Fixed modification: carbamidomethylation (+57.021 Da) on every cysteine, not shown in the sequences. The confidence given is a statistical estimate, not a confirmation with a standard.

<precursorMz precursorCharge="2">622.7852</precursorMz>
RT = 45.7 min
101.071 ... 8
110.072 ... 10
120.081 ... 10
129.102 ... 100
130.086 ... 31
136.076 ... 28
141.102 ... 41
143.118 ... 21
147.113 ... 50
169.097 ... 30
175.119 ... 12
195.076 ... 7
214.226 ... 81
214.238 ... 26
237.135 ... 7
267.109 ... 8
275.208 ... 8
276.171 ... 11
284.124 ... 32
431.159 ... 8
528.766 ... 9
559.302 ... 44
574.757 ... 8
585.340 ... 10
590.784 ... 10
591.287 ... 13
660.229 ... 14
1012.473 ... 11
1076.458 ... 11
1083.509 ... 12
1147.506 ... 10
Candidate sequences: {"PADM(ox)NDYFKK": 0.99}
PTMs: oxidation on M4 | Calculated mass: 1243.5543 Da | Mass error: +1.2 ppm | Cleavages seen: 7 of 9 | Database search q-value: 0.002 | Measured neutral mass: 1243.556 Da | Order taken from the database: N5-D6, Y7-F8
Assigned peaks:
147.11,y1
275.21,y2
585.34,y4
1147.51,y9
169.10,b2
284.12,b3
431.16,b4
660.23,b6
129.10,y1-H2O
130.09,y1-NH3
1012.47,y8-CH4SO
1083.51,y9-CH4SO
141.10,a2
590.78,p-CH4SO 2+
276.17,FK internal
120.08,imm(F)
136.08,imm(Y)
591.29,p-CH4SO 2+ 13C

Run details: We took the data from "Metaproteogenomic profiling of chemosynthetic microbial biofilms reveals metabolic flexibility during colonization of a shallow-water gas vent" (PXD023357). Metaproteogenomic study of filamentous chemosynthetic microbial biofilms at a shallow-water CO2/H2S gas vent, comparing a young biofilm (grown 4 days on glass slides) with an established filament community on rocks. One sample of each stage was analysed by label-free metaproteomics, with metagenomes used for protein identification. Cleavage enzyme: trypsin.